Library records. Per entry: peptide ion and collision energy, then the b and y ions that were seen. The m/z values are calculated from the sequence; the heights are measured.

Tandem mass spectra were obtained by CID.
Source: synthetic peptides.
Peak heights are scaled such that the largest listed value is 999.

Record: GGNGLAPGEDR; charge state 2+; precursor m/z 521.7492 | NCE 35
175.119,12 [y1]  229.093,11 [b3]  286.115,29 [b4]  287.135,4 [y5^2]  290.146,31 [y2]  379.196,2 [y7^2]  399.199,139 [b5]  407.706,7 [y8^2]
419.188,7 [y3]  464.728,41 [y9^2]  470.236,298 [b6]  476.210,25 [y4]  493.239,6 [y10^2]  567.289,8 [b7]  573.263,999 [y5]  624.310,3 [b8]
644.300,740 [y6]  753.353,24 [b9]  757.384,63 [y7]  814.405,110 [y8]  868.380,11 [b10]  928.448,1 [y9]

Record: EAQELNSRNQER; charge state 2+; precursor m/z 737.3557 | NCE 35
304.162,101 [y2]  329.146,50 [b3]  432.220,75 [y3]  452.223,30 [y7^2]  458.188,53 [b4]  508.765,828 [y8^2]  546.263,269 [y4]  571.272,26 [b5]
573.286,112 [y9^2]  585.779,28 [b10^2]  637.316,69 [y10^2]  650.300,29 [b11^2]  672.834,999 [y11^2]  685.315,79 [b6]  702.364,70 [y5]  772.347,230 [b7]
789.396,48 [y6]  903.439,53 [y7]  928.448,215 [b8]  1016.523,33 [y8]  1042.491,105 [b9]  1145.566,18 [y9]  1170.550,89 [b10]  1273.624,4 [y10]
1299.592,663 [b11]  1344.661,3 [y11]

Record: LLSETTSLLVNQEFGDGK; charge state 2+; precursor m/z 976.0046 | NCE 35
319.161,20 [y3]  376.183,98 [y4]  443.250,12 [b4]  497.235,14 [y9^2]  523.251,200 [y5]  544.298,16 [b5]  610.320,20 [y11^2]  645.345,35 [b6]
652.294,141 [y6]  704.359,1 [y13^2]  732.377,57 [b7]  780.352,127 [y7]  819.404,43 [y15^2]  845.461,157 [b8]  862.921,93 [y16^2]  894.395,999 [y8]
919.463,32 [y17^2]  958.546,594 [b9]  993.464,610 [y9]  1057.614,255 [b10]  1106.548,557 [y10]  1171.657,59 [b11]  1219.632,178 [y11]  1299.715,85 [b12]
1306.664,193 [y12]  1407.711,79 [y13]  1428.758,98 [b13]  1508.759,34 [y14]  1575.826,70 [b14]  1632.848,21 [b15]  1637.802,48 [y15]  1724.834,4 [y16]
1747.875,93 [b16]  1804.896,22 [b17]

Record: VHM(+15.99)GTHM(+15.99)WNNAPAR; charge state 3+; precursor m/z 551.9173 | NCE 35
172.108,2 [y3^2]  175.119,19 [y1]  221.099,13 [b4^2]  237.135,285 [b2]  246.156,5 [y2]  271.623,1 [b5^2]  321.670,4 [y6^2]  340.153,49 [b6^2]
343.209,134 [y3]  384.170,55 [b3]  414.246,228 [y4]  441.191,6 [b4]  488.227,140 [y8^2]  506.710,98 [b8^2]  528.289,145 [y5]  542.239,31 [b5]
563.732,68 [b9^2]  607.280,41 [y10^2]  620.753,97 [b10^2]  635.791,194 [y11^2]  642.332,162 [y6]  656.271,130 [b11^2]  679.298,105 [b6]  704.798,5 [b12^2]
709.309,999 [y12^2]  740.316,23 [b13^2]  777.838,22 [y13^2]  826.333,26 [b7]  828.411,140 [y7]  975.447,31 [y8]  1012.413,3 [b8]  1112.505,2 [y9]
1126.456,1 [b9]  1311.536,1 [b11]

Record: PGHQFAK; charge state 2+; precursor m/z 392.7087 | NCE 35
147.113,253 [y1]  155.081,111 [b2]  218.150,186 [y2]  247.142,119 [y4^2]  284.137,258 [b5^2]  292.140,207 [b3]  315.672,999 [y5^2]  344.182,421 [y6^2]
365.218,826 [y3]  420.199,235 [b4]  493.277,395 [y4]  567.267,141 [b5]  630.336,163 [y5]  638.305,455 [b6]  687.357,253 [y6]

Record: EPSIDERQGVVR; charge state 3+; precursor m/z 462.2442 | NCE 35
175.119,8 [y1]  187.132,4 [y3^2]  215.642,3 [y4^2]  227.103,1 [b2]  274.187,92 [y2]  279.672,23 [y5^2]  314.135,1 [b3]  357.722,150 [y6^2]
373.256,35 [y3]  414.198,58 [b7^2]  422.243,216 [y7^2]  427.219,39 [b4]  430.277,132 [y4]  478.228,6 [b8^2]  479.757,999 [y8^2]  536.299,62 [y9^2]
542.246,18 [b5]  556.273,5 [b10^2]  558.336,23 [y5]  579.815,170 [y10^2]  605.807,2 [b11^2]  628.341,3 [y11^2]  671.288,1 [b6]  714.437,1 [y6]
827.389,3 [b7]

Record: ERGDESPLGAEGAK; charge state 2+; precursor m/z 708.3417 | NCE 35
218.150,50 [y2]  275.171,295 [y3]  286.151,76 [b2]  323.182,7 [y7^2]  343.172,37 [b3]  386.167,179 [b7^2]  404.214,161 [y4]  442.709,2 [b8^2]
458.199,519 [b4]  471.220,63 [b9^2]  475.251,92 [y5]  479.746,12 [y10^2]  506.738,75 [b10^2]  532.273,454 [y6]  537.259,13 [y11^2]  571.260,54 [b11^2]
587.242,309 [b5]  599.770,129 [b12^2]  635.289,89 [b13^2]  643.820,999 [y13^2]  674.274,253 [b6]  742.409,360 [y8]  771.327,10 [b7]  829.441,404 [y9]
884.411,413 [b8]  941.432,218 [b9]  958.484,553 [y10]  1012.469,299 [b10]  1073.511,16 [y11]  1130.532,205 [y12]  1141.512,574 [b11]  1198.533,205 [b12]
1269.571,467 [b13]  1286.634,28 [y13]

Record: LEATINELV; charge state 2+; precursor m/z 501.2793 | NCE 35
231.170,106 [y2]  243.134,51 [b2]  314.171,75 [b3]  360.213,127 [y3]  415.219,101 [b4]  474.256,999 [y4]  528.303,908 [b5]  587.340,89 [y5]
642.346,223 [b6]  688.388,66 [y6]  759.425,43 [y7]  771.388,593 [b7]  884.472,898 [b8]  888.467,11 [y8]